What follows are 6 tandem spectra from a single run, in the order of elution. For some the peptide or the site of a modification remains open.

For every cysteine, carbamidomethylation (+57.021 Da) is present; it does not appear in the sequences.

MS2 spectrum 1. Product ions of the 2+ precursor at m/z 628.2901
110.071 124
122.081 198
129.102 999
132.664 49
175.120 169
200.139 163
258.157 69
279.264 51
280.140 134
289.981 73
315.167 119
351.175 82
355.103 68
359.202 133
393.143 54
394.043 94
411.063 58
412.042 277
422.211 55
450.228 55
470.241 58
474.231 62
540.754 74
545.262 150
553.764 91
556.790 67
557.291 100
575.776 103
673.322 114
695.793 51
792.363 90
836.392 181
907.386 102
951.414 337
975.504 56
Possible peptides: no reliable match
Neutral mass: 1254.566 Da

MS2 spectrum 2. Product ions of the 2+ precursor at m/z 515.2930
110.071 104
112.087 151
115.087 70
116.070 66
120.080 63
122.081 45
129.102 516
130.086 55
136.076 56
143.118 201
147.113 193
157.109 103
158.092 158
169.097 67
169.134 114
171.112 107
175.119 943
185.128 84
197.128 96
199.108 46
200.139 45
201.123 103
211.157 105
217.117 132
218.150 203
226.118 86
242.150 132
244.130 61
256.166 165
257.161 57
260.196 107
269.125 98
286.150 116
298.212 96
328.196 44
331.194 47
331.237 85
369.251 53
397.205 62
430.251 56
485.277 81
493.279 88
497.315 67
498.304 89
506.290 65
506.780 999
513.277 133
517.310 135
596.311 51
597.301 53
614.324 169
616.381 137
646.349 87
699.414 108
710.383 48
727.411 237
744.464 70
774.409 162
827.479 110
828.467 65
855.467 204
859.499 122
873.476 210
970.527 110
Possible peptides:
- RVQETLQR (confident)
Mods: none
Elemental formula: C42H76N16O14
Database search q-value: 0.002
Neutral mass: 1028.571 Da
Annotated peaks:
m/z 112.087: R-NH3 immonium
m/z 157.109: y(1)-H2O
m/z 158.092: y(1)-NH3
m/z 175.119: y(1)
m/z 242.150: int. LQ
m/z 286.150: y(2)-NH3
m/z 506.290: p-H2O 2+
m/z 506.780: p-NH3 2+
m/z 513.277: b(4)
m/z 517.310: y(4)
m/z 596.311: b(5)-H2O
m/z 597.301: b(5)-NH3
m/z 614.324: b(5)
m/z 646.349: y(5)
m/z 699.414: a(6)
m/z 710.383: b(6)-NH3
m/z 727.411: b(6)
m/z 774.409: y(6)
m/z 855.467: b(7)
m/z 873.476: y(7)

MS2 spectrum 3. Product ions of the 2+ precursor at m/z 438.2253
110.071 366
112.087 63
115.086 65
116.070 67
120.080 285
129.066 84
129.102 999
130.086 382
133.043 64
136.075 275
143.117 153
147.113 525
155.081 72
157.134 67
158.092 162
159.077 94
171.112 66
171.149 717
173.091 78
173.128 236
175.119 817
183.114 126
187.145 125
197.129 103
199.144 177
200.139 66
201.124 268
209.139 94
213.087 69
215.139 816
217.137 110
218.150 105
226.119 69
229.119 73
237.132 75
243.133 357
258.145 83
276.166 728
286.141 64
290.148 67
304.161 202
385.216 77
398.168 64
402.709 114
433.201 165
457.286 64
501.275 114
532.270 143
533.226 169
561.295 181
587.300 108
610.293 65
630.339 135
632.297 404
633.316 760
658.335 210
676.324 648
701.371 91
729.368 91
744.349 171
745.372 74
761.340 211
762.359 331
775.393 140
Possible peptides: unassigned
Neutral mass: 874.436 Da

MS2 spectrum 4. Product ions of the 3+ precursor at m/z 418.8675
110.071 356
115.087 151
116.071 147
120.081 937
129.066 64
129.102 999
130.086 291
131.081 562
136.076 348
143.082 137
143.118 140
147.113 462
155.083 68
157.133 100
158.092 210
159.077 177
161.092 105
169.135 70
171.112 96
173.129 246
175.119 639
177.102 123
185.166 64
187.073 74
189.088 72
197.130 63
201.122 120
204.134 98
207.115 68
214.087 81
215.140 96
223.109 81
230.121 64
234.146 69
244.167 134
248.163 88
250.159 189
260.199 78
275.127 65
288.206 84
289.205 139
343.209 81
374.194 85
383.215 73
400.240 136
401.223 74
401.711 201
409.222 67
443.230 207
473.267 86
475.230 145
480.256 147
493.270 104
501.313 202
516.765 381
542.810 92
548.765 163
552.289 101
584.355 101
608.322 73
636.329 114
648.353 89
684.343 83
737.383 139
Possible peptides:
- SAFM[Oxidation]TSDRPAR (fairly confident)
Mods: oxidation on M4
Elemental formula: C51H83N17O18S
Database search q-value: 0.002
Neutral mass: 1253.581 Da
Annotated peaks:
m/z 120.081: F immonium
m/z 131.081: a(2)
m/z 158.092: y(1)-NH3
m/z 159.077: b(2)
m/z 175.119: y(1)
m/z 250.159: y(4) 2+
m/z 343.209: y(3)
m/z 401.711: y(7) 2+
m/z 443.230: y(8)-CH4SO 2+
m/z 475.230: y(8) 2+
m/z 516.765: y(9)-CH4SO 2+
m/z 548.765: y(9) 2+
m/z 684.343: y(6)-NH3

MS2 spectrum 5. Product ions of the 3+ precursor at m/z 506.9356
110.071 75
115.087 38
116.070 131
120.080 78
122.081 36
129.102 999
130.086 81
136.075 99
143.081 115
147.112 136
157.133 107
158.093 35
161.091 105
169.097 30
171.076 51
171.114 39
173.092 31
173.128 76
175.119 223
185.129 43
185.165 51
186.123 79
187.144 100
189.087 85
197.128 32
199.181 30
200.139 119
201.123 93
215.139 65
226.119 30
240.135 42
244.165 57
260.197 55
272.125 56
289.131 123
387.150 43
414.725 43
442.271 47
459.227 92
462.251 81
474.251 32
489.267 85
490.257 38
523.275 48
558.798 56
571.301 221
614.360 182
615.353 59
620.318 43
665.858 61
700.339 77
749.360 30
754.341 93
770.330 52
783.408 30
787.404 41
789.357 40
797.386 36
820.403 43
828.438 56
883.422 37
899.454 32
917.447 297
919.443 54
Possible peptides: no peptide assigned
Neutral mass: 1517.785 Da

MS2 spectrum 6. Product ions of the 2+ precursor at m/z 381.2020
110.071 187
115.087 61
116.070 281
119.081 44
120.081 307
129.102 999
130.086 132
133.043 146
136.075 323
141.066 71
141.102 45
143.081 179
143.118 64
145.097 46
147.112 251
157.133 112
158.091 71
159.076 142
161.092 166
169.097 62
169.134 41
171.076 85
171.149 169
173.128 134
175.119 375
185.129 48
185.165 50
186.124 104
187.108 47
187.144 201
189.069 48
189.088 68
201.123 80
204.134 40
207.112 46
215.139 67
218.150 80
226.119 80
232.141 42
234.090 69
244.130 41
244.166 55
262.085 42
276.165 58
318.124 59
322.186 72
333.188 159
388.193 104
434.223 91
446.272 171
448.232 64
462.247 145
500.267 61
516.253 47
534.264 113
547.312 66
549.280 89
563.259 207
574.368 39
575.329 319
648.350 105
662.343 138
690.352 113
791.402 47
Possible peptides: no peptide assigned
Neutral mass: 760.389 Da

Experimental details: Sample details: organism: human gut metagenome; material: feces (ex vivo cultured gut microbiota). The proteins had been digested by trypsin. These are HCD spectra acquired on Orbitrap Exploris 480.